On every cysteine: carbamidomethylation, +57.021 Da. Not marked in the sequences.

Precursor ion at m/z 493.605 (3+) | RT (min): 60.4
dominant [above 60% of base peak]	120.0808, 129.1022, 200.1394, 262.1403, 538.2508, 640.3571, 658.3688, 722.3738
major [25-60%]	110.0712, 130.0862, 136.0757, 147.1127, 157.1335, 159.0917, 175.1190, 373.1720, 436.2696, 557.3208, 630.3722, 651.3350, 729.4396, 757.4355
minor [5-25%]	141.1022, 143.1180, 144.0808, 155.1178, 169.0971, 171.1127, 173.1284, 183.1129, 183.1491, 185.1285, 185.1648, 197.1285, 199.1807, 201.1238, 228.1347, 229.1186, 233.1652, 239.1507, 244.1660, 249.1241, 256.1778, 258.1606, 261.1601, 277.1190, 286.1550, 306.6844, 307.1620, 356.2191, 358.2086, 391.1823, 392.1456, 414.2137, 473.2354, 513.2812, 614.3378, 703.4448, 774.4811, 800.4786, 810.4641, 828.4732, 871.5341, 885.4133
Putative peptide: VRPFGTVAIFEDK (confidence 99%)
PTMs: none; Molecular formula: C69H107N17O19; Explained intensity: 65%; Cleavages seen: 9 of 12; Precursor neutral mass: 1477.793 Da; Order not shown by the fragments: V1-R2, P3-G5
Ion assignments: [(538.2508, "y4"), (120.0808, "b2-NH3 2+"), (658.3688, "b6"), (640.3571, "b6-H2O"), (722.3738, "y6"), (129.1022, "y1-H2O"), (262.1403, "y2"), (147.1127, "y1"), (651.3350, "y5"), (157.1335, "int AI-CO"), (757.4355, "b7"), (373.1720, "y3-H2O"), (630.3722, "a6"), (557.3208, "b5"), (729.4396, "a7"), (130.0862, "y1-NH3"), (173.1284, "int TV-CO"), (391.1823, "y3"), (828.4732, "b8"), (239.1507, "b2-NH3"), (392.1456, "int FED"), (185.1285, "int AI"), (201.1238, "int TV"), (233.1652, "int IF-CO"), (800.4786, "a8"), (183.1129, "int TV-H2O"), (143.1180, "int VA-CO"), (171.1127, "int VA"), (277.1190, "int FE"), (256.1778, "b2"), (249.1241, "int FE-CO"), (261.1601, "int IF"), (810.4641, "b8-H2O")]

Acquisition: Proteolysis was carried out with trypsin. Precursors were fragmented using HCD; instrument: Orbitrap Exploris 480.